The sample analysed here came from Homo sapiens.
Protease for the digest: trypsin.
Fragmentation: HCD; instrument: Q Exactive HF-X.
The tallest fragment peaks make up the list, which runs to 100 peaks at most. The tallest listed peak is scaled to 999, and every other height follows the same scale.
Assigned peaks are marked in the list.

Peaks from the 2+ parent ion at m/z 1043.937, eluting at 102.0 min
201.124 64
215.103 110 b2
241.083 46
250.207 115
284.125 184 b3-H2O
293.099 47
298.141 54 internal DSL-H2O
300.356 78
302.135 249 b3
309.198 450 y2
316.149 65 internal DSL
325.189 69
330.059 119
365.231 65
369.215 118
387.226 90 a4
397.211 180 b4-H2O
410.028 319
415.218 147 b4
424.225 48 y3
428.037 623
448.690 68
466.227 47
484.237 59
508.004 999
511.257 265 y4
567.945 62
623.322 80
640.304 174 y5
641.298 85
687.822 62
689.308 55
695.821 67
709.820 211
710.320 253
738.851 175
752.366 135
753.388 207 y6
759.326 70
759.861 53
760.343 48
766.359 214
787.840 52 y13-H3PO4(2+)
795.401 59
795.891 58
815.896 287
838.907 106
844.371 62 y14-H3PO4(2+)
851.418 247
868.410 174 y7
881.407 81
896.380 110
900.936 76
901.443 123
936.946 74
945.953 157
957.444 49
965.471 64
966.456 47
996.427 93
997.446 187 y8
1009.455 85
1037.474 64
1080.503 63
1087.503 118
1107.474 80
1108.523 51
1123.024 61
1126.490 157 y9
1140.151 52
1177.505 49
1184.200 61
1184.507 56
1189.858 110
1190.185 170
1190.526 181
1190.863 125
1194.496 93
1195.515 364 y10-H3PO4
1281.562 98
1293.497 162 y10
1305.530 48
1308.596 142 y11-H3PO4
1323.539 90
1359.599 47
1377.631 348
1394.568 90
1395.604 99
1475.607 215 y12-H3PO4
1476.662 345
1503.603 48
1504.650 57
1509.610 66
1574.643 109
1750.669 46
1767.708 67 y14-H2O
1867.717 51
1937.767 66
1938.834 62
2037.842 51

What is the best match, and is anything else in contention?
VDSLVS(+79.97)LS(+79.97)EEDLESDQR(+6.02)
Confidence: 0.99